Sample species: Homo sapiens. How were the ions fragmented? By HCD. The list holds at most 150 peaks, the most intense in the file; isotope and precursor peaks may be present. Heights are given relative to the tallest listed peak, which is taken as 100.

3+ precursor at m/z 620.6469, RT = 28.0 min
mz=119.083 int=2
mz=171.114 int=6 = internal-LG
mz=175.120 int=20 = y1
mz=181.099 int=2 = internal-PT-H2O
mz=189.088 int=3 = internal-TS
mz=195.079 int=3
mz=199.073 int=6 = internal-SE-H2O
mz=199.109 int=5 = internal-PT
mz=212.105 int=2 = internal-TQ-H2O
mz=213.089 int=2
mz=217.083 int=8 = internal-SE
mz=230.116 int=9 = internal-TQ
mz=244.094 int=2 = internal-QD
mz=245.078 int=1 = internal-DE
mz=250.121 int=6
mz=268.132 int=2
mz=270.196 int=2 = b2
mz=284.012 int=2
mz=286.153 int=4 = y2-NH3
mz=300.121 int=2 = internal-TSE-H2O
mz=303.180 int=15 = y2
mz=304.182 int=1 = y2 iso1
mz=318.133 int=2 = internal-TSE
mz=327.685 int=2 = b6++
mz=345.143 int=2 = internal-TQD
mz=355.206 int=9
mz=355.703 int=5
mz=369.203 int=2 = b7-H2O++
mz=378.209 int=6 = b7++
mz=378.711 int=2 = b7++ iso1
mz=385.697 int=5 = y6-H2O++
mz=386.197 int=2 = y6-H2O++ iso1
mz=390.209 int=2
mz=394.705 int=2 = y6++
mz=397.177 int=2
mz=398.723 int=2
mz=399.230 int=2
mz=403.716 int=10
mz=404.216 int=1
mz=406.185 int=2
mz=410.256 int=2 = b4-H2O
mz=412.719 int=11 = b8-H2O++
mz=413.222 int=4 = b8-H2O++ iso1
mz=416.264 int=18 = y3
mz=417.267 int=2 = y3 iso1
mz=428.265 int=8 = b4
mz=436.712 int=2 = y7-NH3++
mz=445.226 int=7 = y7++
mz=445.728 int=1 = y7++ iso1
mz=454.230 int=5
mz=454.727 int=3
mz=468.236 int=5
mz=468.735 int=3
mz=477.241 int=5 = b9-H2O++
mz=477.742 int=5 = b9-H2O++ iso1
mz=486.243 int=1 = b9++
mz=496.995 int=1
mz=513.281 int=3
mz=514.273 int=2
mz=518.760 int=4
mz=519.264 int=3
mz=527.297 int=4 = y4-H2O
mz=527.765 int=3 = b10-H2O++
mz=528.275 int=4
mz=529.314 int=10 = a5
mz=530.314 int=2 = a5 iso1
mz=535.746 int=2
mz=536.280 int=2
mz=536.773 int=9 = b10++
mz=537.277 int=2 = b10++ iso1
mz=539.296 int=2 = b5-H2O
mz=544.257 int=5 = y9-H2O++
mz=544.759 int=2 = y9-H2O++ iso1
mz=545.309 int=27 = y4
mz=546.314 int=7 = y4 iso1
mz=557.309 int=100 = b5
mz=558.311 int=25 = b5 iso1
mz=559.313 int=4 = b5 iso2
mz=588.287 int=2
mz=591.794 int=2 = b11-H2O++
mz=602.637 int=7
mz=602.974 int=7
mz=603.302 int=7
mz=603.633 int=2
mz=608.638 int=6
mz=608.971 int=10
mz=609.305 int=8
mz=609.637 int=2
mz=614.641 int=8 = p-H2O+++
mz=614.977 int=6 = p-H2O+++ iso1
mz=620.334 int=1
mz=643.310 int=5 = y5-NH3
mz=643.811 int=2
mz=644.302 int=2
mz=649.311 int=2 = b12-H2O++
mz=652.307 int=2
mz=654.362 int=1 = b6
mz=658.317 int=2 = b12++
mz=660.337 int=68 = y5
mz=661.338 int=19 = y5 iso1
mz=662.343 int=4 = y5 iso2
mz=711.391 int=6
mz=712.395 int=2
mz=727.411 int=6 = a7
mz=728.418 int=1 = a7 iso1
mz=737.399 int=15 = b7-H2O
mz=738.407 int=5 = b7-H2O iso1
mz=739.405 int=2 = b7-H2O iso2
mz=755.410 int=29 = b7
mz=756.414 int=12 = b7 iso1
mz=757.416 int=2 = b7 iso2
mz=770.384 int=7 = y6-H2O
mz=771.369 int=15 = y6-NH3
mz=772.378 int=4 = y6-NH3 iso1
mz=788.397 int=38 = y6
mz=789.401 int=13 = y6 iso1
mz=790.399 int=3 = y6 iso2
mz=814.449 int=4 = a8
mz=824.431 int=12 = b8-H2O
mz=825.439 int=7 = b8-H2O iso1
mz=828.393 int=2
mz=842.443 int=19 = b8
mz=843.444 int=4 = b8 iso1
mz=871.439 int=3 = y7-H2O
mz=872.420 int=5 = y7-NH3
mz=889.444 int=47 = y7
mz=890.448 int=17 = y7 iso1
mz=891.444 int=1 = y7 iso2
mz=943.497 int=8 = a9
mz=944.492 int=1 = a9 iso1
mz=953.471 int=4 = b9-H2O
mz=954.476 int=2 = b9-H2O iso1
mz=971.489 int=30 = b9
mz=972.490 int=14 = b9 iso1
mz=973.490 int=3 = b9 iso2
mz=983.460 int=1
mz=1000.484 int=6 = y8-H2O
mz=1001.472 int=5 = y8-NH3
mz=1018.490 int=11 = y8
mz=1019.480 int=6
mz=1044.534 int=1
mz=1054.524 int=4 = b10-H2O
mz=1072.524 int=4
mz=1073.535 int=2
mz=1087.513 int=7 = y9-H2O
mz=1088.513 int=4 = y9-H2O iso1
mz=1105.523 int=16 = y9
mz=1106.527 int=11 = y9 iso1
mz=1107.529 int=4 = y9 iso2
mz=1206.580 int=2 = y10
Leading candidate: RLGTEPTSETQDELQR
Reliability: high, 99%
Runners-up: none
Modifications: none
Elemental formula: C75H126N24O31
Calculated monoisotopic mass: 1858.9021 Da
Share of listed intensity explained: 84%
Bond coverage: 13 of 15
Protein match: Nuclear valosin-containing protein-like (NVL, O15381)
Protein positions: 515-530
Protein's organism: Homo sapiens
Observed mass: 1858.919 Da